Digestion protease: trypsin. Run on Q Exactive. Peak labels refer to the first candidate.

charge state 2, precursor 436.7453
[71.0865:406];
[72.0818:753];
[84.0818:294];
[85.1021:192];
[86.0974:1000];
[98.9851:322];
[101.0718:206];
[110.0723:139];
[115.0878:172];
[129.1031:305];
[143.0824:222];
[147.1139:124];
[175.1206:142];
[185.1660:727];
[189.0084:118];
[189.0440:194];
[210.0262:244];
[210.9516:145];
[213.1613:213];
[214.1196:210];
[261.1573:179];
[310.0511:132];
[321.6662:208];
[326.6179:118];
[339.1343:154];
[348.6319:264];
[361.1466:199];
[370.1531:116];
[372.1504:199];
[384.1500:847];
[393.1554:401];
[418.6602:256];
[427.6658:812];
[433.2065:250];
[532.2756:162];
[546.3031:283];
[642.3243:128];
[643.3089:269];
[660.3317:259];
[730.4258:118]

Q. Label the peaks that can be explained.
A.
72.08,imm V
84.08,imm K-17
86.10,imm L/I
101.07,imm Q
129.10,y1-18
147.11,y1
185.17,a2
213.16,b2
261.16,y3
321.67,y7-18(2+)
433.21,y5
532.28,y6
642.32,y7-18
643.31,y7-17
660.33,y7

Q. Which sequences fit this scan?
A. LVQVGDGGK
Confidence: 0.99
Other contenders: nothing close

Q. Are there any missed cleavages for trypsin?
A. Zero missed sites.

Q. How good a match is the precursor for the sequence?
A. The mass error is -0.3 ppm, as the calculated m/z is 436.7454.

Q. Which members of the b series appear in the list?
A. b2.

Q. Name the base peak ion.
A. The peak at m/z 86.0974 is the ion imm L/I, which here means the immonium ion of leucine or isoleucine.